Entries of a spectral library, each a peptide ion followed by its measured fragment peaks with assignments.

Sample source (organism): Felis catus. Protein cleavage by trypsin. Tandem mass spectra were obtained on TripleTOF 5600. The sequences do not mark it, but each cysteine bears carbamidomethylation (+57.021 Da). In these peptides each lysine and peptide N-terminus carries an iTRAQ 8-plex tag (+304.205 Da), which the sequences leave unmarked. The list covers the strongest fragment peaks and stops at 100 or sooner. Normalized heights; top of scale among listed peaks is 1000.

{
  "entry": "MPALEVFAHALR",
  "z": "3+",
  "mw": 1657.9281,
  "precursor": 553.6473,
  "mz_array": [159.094, 175.121, 201.183, 219.192, 305.215, 369.188, 418.292, 436.260, 486.297, 496.302, 503.293, 522.340, 533.309, 567.328, 603.345, 604.336, 614.850, 646.412, 711.444, 712.347, 714.361, 714.423, 717.404, 735.466, 786.479, 789.437, 813.472, 841.476, 870.465, 907.483, 912.494, 942.555, 983.526, 998.525, 1018.562, 1018.576, 1062.539],
  "intensity_array": [286, 287, 646, 324, 287, 234, 325, 571, 234, 428, 234, 214, 234, 216, 214, 428, 286, 358, 162, 286, 216, 287, 234, 234, 500, 234, 214, 214, 287, 162, 214, 162, 286, 162, 1000, 500, 143],
  "assignment": ["", "y1+", "", "", "intact tag", "", "", "b1+", "", "y4+", "", "", "b2+", "y5+", "y11-H2O++", "b3+", "", "", "", "", "", "", "", "", "", "", "y7+", "", "", "", "", "", "", "", "", "", ""]
}
How sure: secure, 99%

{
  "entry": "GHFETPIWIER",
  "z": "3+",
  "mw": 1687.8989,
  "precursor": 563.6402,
  "mz_array": [103.054, 110.071, 130.066, 132.080, 139.087, 141.091, 141.100, 143.098, 143.109, 145.103, 147.108, 149.116, 159.092, 163.109, 167.092, 175.119, 183.149, 185.093, 187.087, 195.088, 199.109, 201.183, 203.184, 205.191, 211.143, 213.089, 219.194, 221.194, 223.200, 226.117, 243.135, 249.126, 255.151, 257.142, 269.124, 272.178, 277.118, 285.135, 287.135, 300.172, 304.160, 304.227, 305.207, 305.211, 310.144, 312.193, 315.175, 322.236, 360.156, 361.232, 362.233, 378.166, 397.223, 400.220, 417.248, 429.210, 434.256, 451.312, 455.309, 471.296, 471.298, 498.284, 499.291, 499.293, 510.292, 510.313, 548.296, 569.272, 586.301, 603.325, 604.307, 618.367, 618.369, 646.357, 716.409, 717.433, 747.407, 747.410, 775.386, 775.405, 775.409, 796.428, 796.457, 813.434, 813.471, 814.508, 858.432, 858.441, 858.462, 870.486, 876.441, 914.493, 914.517, 914.551, 915.536, 1025.534, 1025.561, 1043.550, 1044.584, 1190.636],
  "intensity_array": [21, 531, 42, 29, 21, 20, 32, 28, 32, 51, 22, 20, 228, 17, 27, 243, 191, 18, 24, 27, 23, 56, 28, 23, 146, 32, 46, 21, 21, 19, 25, 58, 32, 23, 59, 153, 69, 20, 79, 94, 58, 24, 25, 70, 29, 24, 39, 19, 22, 58, 1000, 25, 179, 52, 88, 20, 42, 80, 23, 157, 401, 31, 657, 271, 18, 27, 68, 52, 74, 381, 23, 46, 66, 127, 220, 18, 33, 18, 27, 90, 32, 31, 20, 143, 574, 24, 21, 65, 23, 97, 26, 104, 105, 27, 22, 35, 32, 201, 26, 51],
  "assignment": ["", "Imm-H", "", "", "", "", "", "", "", "", "", "", "Imm-W", "", "", "y1+", "int(PI-CO)", "", "", "", "int(TP)", "", "", "", "int(PI)", "", "", "", "", "", "int(IE)", "", "", "int(HF-CO)", "", "int(IW-CO)", "int(FE)", "int(HF)", "y2-NH3+", "int(IW)", "y2+", "", "", "intact tag", "", "int(TPI)", "", "", "int(FET-H2O)", "", "b1+", "int(FET)", "int(PIW)", "y3-NH3+", "y3+", "", "", "", "", "", "a2+", "", "", "b2+", "", "", "", "", "y4-NH3+", "y4+", "", "a3+", "", "b3+", "y5+", "", "", "a4+", "", "b4+", "", "y6-NH3+", "", "", "y6+", "", "", "b5-H2O+", "", "", "b5+", "", "y7+", "", "", "y8-H2O+", "", "y8+", "", "y9+"]
}
How sure: secure, 99%